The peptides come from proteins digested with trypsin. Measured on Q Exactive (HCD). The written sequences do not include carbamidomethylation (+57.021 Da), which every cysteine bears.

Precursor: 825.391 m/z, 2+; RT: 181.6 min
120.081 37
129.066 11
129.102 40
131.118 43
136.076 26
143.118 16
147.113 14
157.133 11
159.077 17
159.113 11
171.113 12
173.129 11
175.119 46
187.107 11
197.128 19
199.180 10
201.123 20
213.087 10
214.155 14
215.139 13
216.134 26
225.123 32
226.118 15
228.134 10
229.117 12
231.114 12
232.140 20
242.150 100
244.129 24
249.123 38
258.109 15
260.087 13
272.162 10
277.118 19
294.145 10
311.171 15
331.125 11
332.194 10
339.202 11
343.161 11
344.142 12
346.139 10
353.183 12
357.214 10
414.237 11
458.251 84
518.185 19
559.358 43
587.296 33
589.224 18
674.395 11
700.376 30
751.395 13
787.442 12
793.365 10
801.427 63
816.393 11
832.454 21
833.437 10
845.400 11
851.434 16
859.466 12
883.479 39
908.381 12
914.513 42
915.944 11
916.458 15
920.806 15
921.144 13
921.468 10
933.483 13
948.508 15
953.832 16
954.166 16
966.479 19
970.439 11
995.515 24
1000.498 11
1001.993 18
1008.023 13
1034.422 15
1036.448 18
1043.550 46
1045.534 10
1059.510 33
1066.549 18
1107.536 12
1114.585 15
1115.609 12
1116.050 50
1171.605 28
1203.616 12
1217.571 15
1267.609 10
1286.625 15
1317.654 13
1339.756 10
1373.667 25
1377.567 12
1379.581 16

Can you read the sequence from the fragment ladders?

The precursor ion (m/z 825.391, charge 2+) has a neutral mass of 1648.767 Da.

y ladder as read from the C-terminus, with water plus a proton (19.018) as the base:
y1 175.119: +156.101 = R
y3 458.251: +283.132 = possibly P + W
y4 587.296: +129.045 = E
y5 700.376: +113.080 = L/I
y6 801.427: +101.051 = T
y7 914.513: +113.086 = L/I
y8 1043.550: +129.037 = E
y9 1114.585: +71.035 = A
y10 1171.605: +57.020 = G
y11 1286.625: +115.020 = D
y12 1373.667: +87.042 = S
From the final y ion to the whole peptide (MH+): 276.11 = possibly E + F

Partial sequence: [276.11]SDGAELTLE[283.132]R. Mass does not tell L from I, so L stands for either.

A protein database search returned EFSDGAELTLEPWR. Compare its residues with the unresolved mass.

276.11 = EF (calculated 276.111)
283.132 = PW (calculated 283.132)
Calculated mass 1648.773 Da; observed 1648.767 Da.

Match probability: 99%
Peak identities: 120.081 (Imm-F), 175.119 (y(1)), 249.123 (a(2)), 258.109 (int(GAE)), 260.087 (int(SDG)), 277.118 (b(2)), 331.125 (int(SDGA)), 346.139 (b(3)-H2O), 458.251 (y(3)), 518.185 (b(5)-H2O), 587.296 (y(4)), 589.224 (b(6)-H2O), 700.376 (y(5)), 801.427 (y(6)), 816.393 (precursor-H2O 2+), 914.513 (y(7)), 1043.550 (y(8)), 1114.585 (y(9)), 1171.605 (y(10)), 1286.625 (y(11)), 1373.667 (y(12))